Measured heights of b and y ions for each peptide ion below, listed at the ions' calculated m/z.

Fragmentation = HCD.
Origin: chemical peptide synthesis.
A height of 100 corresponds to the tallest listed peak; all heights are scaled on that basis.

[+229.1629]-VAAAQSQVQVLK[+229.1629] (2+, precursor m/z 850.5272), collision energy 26
329.239 83 b(1)
376.276 100 y(1)
400.276 52 b(2)
471.313 59 b(3)
472.311 8 y(6)++
489.360 68 y(2)
542.350 56 b(4)
588.428 33 y(3)
670.409 62 b(5)
686.411 3 y(11)++
716.487 53 y(4)
757.441 23 b(6)
815.555 34 y(5)
885.499 35 b(7)
943.614 22 y(6)
984.568 47 b(8)
1030.646 53 y(7)
1112.626 29 b(9)
1158.704 35 y(8)
1211.695 42 b(10)
1229.741 37 y(9)
1300.779 30 y(10)
1324.779 42 b(11)
1371.816 53 y(11)

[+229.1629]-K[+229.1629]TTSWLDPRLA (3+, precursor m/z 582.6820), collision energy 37
203.139 1 y(2)
294.218 2 b(1)++
344.742 2 b(2)++
359.240 2 y(3)
395.265 4 b(3)++
438.781 11 b(4)++
456.293 100 y(4)
531.821 10 b(5)++
587.428 1 b(1)
588.363 5 b(6)++
645.877 53 b(7)++
876.555 1 b(4)

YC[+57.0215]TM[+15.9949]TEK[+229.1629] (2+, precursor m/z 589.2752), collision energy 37
324.101 40 b(2)
376.276 69 y(1)
377.204 5 y(4)++
425.149 12 b(3)
427.728 4 y(5)++
505.318 70 y(2)
606.366 100 y(3)
753.401 27 y(4)
854.449 33 y(5)

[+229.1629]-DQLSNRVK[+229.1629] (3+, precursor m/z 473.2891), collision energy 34
238.176 1 y(2)++
316.226 5 y(3)++
345.197 55 b(1)
373.248 7 y(4)++
376.276 71 y(1)
416.764 5 y(5)++
472.262 53 b(6)++
475.344 50 y(2)
521.796 7 b(7)++
537.335 100 y(7)++
586.340 28 b(3)
673.372 11 b(4)
787.415 5 b(5)
832.520 1 y(5)

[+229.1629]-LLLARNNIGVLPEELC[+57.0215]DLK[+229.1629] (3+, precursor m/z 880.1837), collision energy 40
343.254 35 b(1)
376.276 100 y(1)
456.338 20 b(2)
489.360 66 y(2)
512.827 12 b(7)++
569.422 13 b(3)
597.880 61 b(9)++
604.387 28 y(3)
640.460 14 b(4)
647.414 62 b(10)++
703.956 21 b(11)++
764.417 32 y(4)
877.501 17 y(5)
881.525 13 b(14)++
1006.544 14 y(6)
1024.646 8 b(7)
1135.587 8 y(7)
1137.731 7 b(8)
1194.752 16 b(9)
1232.639 39 y(8)
1293.820 14 b(10)
1406.905 12 b(11)

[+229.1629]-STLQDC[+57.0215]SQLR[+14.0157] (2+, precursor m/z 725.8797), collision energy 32
189.135 100 y(1)
302.219 8 y(2)
317.202 48 b(1)
418.250 37 b(2)
430.277 6 y(3)
517.309 8 y(4)
531.334 34 b(3)
659.393 31 b(4)
677.340 93 y(5)
774.419 73 b(5)
792.367 14 y(6)
920.425 12 y(7)
934.450 9 b(6)
1021.482 9 b(7)
1033.510 10 y(8)
1134.557 15 y(9)
1149.541 21 b(8)
1262.625 13 b(9)

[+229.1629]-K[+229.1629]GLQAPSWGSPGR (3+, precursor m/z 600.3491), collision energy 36
175.119 19 y(1)
232.140 1 y(2)
294.218 5 b(1)++
322.728 12 b(2)++
329.193 12 y(3)
379.270 32 b(3)++
416.225 5 y(4)
422.209 11 y(8)++
443.300 100 b(4)++
457.728 2 y(9)++
473.247 19 y(5)
478.818 58 b(5)++
527.345 4 b(6)++
570.861 23 b(7)++
587.428 3 b(1)
644.450 3 b(2)
659.326 16 y(6)
663.900 7 b(8)++
692.411 18 b(9)++
735.927 20 b(10)++
746.358 22 y(7)
757.534 6 b(3)
812.964 10 b(12)++
843.411 64 y(8)
885.592 15 b(4)
914.448 21 y(9)
956.629 13 b(5)
1042.506 10 y(10)
1140.714 2 b(7)
1155.591 2 y(11)
1212.612 8 y(12)

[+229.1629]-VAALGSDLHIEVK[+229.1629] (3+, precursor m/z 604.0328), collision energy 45
329.239 28 b(1)
376.276 44 y(1)
400.276 37 b(2)
427.768 3 y(5)++
471.313 60 b(3)
475.344 31 y(2)
547.314 3 b(9)++
584.397 30 b(4)
604.387 50 y(3)
641.418 16 b(5)
717.471 31 y(4)
728.450 10 b(6)
843.477 100 b(7)
854.530 4 y(5)
956.561 15 b(8)

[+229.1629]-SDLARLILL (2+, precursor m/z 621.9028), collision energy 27
132.102 2 y(1)
245.186 19 y(2)
317.202 6 b(1)
358.270 1 y(3)
386.729 23 b(5)++
432.229 51 b(2)
443.271 10 b(6)++
499.813 43 b(7)++
545.313 5 b(3)
556.355 100 b(8)++
616.350 2 b(4)
627.455 2 y(5)
698.492 2 y(6)
811.576 25 y(7)
926.603 3 y(8)

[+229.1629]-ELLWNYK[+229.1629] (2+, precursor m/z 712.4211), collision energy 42
359.213 100 b(1)
376.276 31 y(1)
472.297 85 b(2)
539.339 26 y(2)
585.381 53 b(3)
653.382 26 y(3)
771.460 13 b(4)
839.461 19 y(4)
885.503 10 b(5)
952.545 7 y(5)
1048.567 3 b(6)
1065.629 2 y(6)

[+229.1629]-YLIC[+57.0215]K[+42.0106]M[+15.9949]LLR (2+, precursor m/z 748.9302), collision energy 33
175.119 87 y(1)
288.203 10 y(2)
393.234 100 b(1)
401.287 13 y(3)
475.273 27 b(5)++
506.318 63 b(2)
548.323 3 y(4)
548.790 30 b(6)++
605.332 4 b(7)++
619.402 52 b(3)
779.432 14 b(4)
878.459 9 y(6)
949.538 13 b(5)
991.543 10 y(7)
1096.573 6 b(6)
1104.627 11 y(8)

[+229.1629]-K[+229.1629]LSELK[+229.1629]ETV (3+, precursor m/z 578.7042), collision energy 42
118.086 7 y(1)
219.134 11 y(2)
294.218 55 b(1)++
350.760 23 b(2)++
394.276 33 b(3)++
458.797 100 b(4)++
515.339 33 b(5)++
587.428 24 b(1)
693.968 6 b(6)++
700.512 7 b(2)
705.434 27 y(4)
787.544 6 b(3)
818.518 21 y(5)
916.587 20 b(4)
947.561 10 y(6)
1029.671 12 b(5)
1034.593 17 y(7)
1147.677 15 y(8)

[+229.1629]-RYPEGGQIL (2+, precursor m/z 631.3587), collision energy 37
132.102 5 y(1)
245.186 7 y(2)
386.271 9 b(1)
388.219 11 b(4)++
416.729 3 b(5)++
445.240 10 b(6)++
509.269 100 b(7)++
549.335 3 b(2)
565.811 16 b(8)++
713.383 3 y(7)
775.430 4 b(4)
832.451 3 b(5)
889.473 7 b(6)
1017.531 28 b(7)